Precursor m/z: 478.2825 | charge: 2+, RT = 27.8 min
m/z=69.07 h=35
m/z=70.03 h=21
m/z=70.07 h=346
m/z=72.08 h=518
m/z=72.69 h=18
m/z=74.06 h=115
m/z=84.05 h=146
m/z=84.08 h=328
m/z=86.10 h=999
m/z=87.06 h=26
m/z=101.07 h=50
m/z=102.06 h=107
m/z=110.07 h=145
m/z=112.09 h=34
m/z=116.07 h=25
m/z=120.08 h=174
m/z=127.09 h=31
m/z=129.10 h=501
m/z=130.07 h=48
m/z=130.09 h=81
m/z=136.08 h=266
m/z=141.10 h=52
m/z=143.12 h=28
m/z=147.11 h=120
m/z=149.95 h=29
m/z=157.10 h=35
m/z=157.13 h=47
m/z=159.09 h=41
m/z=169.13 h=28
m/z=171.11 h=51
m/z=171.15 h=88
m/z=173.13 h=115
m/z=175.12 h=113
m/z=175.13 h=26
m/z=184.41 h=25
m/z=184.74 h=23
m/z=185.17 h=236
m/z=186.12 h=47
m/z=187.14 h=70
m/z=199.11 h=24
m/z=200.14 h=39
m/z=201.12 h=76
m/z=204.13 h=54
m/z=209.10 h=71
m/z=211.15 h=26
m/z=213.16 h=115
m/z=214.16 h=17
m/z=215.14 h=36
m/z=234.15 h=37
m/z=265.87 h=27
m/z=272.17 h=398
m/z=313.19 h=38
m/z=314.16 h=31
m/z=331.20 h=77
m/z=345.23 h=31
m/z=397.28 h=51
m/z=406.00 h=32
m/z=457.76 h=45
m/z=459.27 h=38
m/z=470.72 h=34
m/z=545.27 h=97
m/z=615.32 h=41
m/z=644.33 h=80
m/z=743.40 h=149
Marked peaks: 70.07 Imm-P | 72.08 Imm-V | 74.06 Imm-T | 86.10 Imm-L/I | 112.09 Imm-R-NH3 | 173.13 internal VT-CO | 175.12 y1+ | 185.17 a2+ | 201.12 internal VT | 213.16 b2+ | 272.17 y2+ | 545.27 y4+ | 644.33 y5+ | 743.40 y6+
Proposed peptide: LVVVTD(cam)PR (60%); or other (40%)
Precursor neutral mass: 954.550 Da

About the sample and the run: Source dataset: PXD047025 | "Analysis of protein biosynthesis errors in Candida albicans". Taxon: Candida albicans. The study develops mass spectrometry and bioinformatics pipelines to detect low-level amino acid misincorporation across the Candida albicans proteome. It compares a wild-type strain with an engineered strain that misincorporates leucine at high levels at CUG codons. Each lysate was split into 8 gel fractions, and the fractions were reinjected using exclusion lists. Recorded for this sample: strain: T0; genotype: wild type; material: cells; medium: YPD; time: exponential phase (OD 1.0-1.5). Proteins were digested with trypsin. Source instrument: Q Exactive.